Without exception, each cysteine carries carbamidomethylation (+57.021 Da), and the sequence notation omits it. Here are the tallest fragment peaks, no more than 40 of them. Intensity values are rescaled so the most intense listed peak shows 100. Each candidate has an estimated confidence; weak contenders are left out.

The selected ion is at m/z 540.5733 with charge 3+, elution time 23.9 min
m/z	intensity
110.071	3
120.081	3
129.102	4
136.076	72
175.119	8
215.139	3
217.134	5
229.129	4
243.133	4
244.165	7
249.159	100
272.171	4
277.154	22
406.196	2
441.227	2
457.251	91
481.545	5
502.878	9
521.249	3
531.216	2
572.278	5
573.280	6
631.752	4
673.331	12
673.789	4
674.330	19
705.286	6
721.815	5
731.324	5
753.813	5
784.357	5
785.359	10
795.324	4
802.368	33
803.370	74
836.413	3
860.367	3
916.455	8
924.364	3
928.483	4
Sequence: IPFNSHEGGCGAAM(ox)R (confidence 0.90)
Molecular formula: C66H102N22O22S2
Calculated mass: 1618.6980 Da
Mass error: +0.0 ppm
Cleavages seen: 8 of 14
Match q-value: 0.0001
From protein: ADP-ribosylhydrolase ARH1 (Adprh, P54923)
Location: 125-139
Species: Mus musculus
Precursor neutral mass: 1618.698 Da
Matched peaks: 502.88 [y14 3+]; 175.12 [y1]; 705.29 [y13 2+]; 721.82 [y14-CH4SO 2+]; 753.81 [y14 2+]; 731.32 [y8-CH4SO]; 795.32 [y8]; 631.75 [y12 2+]; 521.25 [y5]; 110.07 [imm H]; 860.37 [y9-CH4SO]; 924.36 [y9]; 120.08 [imm F]; 531.22 [y10 2+]
Probably mixed in: YIETDPANR (2+, m/z 539.76): 277.15 [b2]; 406.20 [b3]; 457.25 [y4]; 572.28 [y5]; 802.37 [y7]

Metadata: Source organism: Mus musculus. Experimental condition: strain: T. gondii ME49 expressing GFP and luciferase; material: bone marrow-derived dendritic cells; treatment: Toxoplasma gondii infection; time: 2 h post-infection. Proteins were subjected to digestion with trypsin. Mass spectrometer Q Exactive HF, fragmentation HCD.